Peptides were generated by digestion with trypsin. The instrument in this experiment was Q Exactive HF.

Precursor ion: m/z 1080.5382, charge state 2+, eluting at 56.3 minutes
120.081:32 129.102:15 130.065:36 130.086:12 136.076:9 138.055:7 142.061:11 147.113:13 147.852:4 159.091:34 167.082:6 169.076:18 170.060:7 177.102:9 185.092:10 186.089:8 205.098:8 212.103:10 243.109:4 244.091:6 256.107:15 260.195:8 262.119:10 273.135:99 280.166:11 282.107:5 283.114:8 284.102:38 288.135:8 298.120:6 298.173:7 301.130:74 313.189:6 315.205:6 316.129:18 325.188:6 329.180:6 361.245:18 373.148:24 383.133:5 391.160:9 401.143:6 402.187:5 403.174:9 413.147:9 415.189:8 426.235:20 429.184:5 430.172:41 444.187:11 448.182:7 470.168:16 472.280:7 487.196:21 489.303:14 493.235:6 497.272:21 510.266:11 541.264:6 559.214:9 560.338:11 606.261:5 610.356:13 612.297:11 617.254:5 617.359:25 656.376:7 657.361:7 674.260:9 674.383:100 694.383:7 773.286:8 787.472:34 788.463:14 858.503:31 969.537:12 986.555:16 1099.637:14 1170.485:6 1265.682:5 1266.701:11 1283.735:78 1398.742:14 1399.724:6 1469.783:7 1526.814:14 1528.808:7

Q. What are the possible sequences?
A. NWEGFGADPSLQAIGGAQTIK
Confidence: 99%

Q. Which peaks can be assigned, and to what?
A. [(674.383, "y7"), (273.135, "a2"), (1283.735, "y13"), (301.130, "b2"), (430.172, "b3"), (284.102, "b2-NH3"), (159.091, "imm W"), (787.472, "y8"), (120.081, "imm F"), (858.503, "y9"), (617.359, "y6"), (373.148, "internal WEG"), (487.196, "b4"), (497.272, "internal PSLQA"), (426.235, "internal PSLQ"), (316.129, "internal WE"), (361.245, "y3"), (470.168, "b4-NH3"), (986.555, "y10"), (129.102, "y1-H2O"), (489.303, "y4"), (1526.814, "y16"), (1099.637, "y11"), (1398.742, "y14"), (610.356, "internal PSLQAI"), (147.113, "y1"), (969.537, "y10-NH3"), (130.086, "y1-NH3"), (1266.701, "y13-NH3"), (280.166, "internal PSL-H2O"), (560.338, "y5"), (262.119, "internal GFG"), (185.092, "internal PS"), (674.260, "b6-NH3"), (177.102, "internal GF-CO"), (391.160, "internal EGFG"), (413.147, "b3-NH3"), (205.098, "internal GF"), (288.135, "internal WE-CO"), (186.089, "internal GGA"), (260.195, "y2"), (283.114, "b2-H2O"), (298.173, "internal PSL"), (656.376, "y7-H2O"), (657.361, "y7-NH3"), (1469.783, "y15"), (472.280, "y4-NH3"), (298.120, "internal WE-H2O"), (313.189, "internal LQA"), (244.091, "internal GAD"), (167.082, "internal PS-H2O"), (329.180, "internal SLQ")]